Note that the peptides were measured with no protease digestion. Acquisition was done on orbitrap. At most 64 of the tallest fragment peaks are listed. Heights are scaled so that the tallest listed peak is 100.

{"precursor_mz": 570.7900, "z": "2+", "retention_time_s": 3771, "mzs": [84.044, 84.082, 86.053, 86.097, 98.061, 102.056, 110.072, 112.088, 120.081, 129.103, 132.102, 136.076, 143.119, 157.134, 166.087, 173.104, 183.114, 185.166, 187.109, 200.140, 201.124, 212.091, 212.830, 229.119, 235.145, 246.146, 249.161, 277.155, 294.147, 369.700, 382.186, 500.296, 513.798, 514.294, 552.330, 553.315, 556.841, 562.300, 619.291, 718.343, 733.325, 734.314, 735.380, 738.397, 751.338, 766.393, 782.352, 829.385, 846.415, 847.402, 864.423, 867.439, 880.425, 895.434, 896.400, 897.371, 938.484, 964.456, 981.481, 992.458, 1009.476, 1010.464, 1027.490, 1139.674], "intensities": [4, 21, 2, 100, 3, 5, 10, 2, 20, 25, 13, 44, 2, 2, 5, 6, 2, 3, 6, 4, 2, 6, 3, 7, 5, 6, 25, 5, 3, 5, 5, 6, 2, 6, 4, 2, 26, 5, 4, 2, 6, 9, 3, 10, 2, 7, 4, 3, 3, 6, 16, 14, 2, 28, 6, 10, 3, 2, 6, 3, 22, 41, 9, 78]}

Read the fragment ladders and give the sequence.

For precursor m/z 570.7900 and charge 2+: neutral mass 1139.565 Da.

y ladder, starting at 19.018 for water plus a proton, read from the C-terminus:
y1 132.102: +113.084 = L/I
y2 246.146: +114.044 = N
y? 735.380: +489.234 = a gap, left open
y? 864.423: +129.043 = E
y? 1027.490: +163.067 = Y
Subtracting the last y ion from MH+: 113.08 = L/I

b ladder, starting at 1.007 for a proton, read from the N-terminus:
b2 277.155: +276.148 = a gap consistent with L/I + Y
b4 562.300: +285.145 = a gap consistent with E + R, or V + W
b6 766.393: +204.093 = a gap consistent with F + G
b7 895.434: +129.041 = E
b8 1009.476: +114.042 = N
Delta mass, final b ion to full peptide (MH+ minus water): 113.09 = L/I

Given the precursor mass, the b ion at 562.300 and the y ion at 735.380 break bonds that are 156.10 apart: R

Reading, N- to C-terminus: LYER[204.093 Da]ENL (unresolved stretches are given as masses). L = Leu or Ile.

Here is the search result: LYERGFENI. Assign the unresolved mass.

The gap of 204.093 is GF, calculated 204.090.
Calculated mass 1139.561 Da; observed 1139.565 Da.

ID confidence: 0.99
Peak labels: 84.044 = immonium E-H2O; 86.097 = immonium L/I; 102.056 = immonium E; 112.088 = immonium R-NH3; 120.081 = immonium F; 132.102 = y1+; 136.076 = immonium Y; 229.119 = y2-NH3+; 246.146 = y2+; 249.161 = a2+; 277.155 = b2+; 562.300 = b4+; 735.380 = y6+; 738.397 = a6+; 766.393 = b6+; 846.415 = y7-H2O+; 847.402 = y7-NH3+; 864.423 = y7+; 867.439 = a7+; 895.434 = b7+; 981.481 = a8+; 992.458 = b8-NH3+; 1009.476 = b8+; 1010.464 = y8-NH3+; 1027.490 = y8+